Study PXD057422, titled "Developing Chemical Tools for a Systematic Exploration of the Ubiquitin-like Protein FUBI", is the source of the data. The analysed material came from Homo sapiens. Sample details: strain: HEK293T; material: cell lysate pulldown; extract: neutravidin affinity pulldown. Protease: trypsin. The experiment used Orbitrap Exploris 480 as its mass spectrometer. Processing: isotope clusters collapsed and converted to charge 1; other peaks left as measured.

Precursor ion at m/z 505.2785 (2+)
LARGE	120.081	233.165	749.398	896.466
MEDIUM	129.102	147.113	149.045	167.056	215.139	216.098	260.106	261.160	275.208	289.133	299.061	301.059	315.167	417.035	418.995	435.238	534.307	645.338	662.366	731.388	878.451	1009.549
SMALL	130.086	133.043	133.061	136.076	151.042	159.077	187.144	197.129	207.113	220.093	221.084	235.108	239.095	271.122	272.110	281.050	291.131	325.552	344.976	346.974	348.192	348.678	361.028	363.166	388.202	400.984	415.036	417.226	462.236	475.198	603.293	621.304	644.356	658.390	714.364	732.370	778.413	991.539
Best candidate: LFSQVC(cam)KK (confidence 99%)
Mods: carbamidomethylation on C6; Chemical formula: C45H76N12O12S; Calculated mass: 1008.5426 Da; Mass error: -0.2 ppm; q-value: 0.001; Organism: Homo sapiens
Labelled peaks: 147.113 is y1, 275.208 is y2, 435.238 is y3, 534.307 is y4, 662.366 is y5, 749.398 is y6, 896.466 is y7, 261.160 is b2, 348.192 is b3, 129.102 is y1-18, 130.086 is y1-17, 417.226 is y3-18, 645.338 is y5-17, 731.388 is y6-18, 732.370 is y6-17, 878.451 is y7-18, 233.165 is a2, 1009.549 is p, 207.113 is internal FS-28, 216.098 is internal SQ, 235.108 is internal FS, 260.106 is internal VC(cam), 289.133 is internal C(cam)K, 315.167 is internal SQV, 363.166 is internal FSQ, 388.202 is internal VC(cam)K, 462.236 is internal FSQV, 475.198 is internal SQVC(cam), 120.081 is imm F, 133.043 is imm C(cam)